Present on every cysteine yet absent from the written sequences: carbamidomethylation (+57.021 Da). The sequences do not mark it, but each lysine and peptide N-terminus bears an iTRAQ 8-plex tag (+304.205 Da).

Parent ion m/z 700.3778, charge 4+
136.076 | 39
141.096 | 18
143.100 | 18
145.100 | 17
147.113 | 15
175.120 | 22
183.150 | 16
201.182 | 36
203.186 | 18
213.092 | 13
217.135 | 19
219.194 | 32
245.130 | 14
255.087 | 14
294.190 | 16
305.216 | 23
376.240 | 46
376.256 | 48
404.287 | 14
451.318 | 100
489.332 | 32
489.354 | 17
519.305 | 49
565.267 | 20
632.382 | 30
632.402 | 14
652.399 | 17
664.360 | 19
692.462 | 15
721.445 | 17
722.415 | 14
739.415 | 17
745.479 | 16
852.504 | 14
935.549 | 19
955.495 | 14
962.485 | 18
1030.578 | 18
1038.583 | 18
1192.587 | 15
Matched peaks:
m/z 136.076: imm. Y
m/z 175.120: y1
m/z 376.256: b1
m/z 489.332: b2
m/z 565.267: y4
m/z 652.399: b3
m/z 739.415: b4
m/z 852.504: b5
m/z 1038.583: b7
m/z 1192.587: y10
Sequence: AIYSIADISGTPLTEGQIVNFER [0.90]
PTMs: only the fixed ones; Calculated monoisotopic mass: 2797.4805 Da; Precursor error: +0.6 ppm; Intensity explained: 26%; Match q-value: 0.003

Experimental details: Sample source (organism): Arachis hypogaea. Proteins were subjected to digestion with trypsin. Recorded on TripleTOF 5600.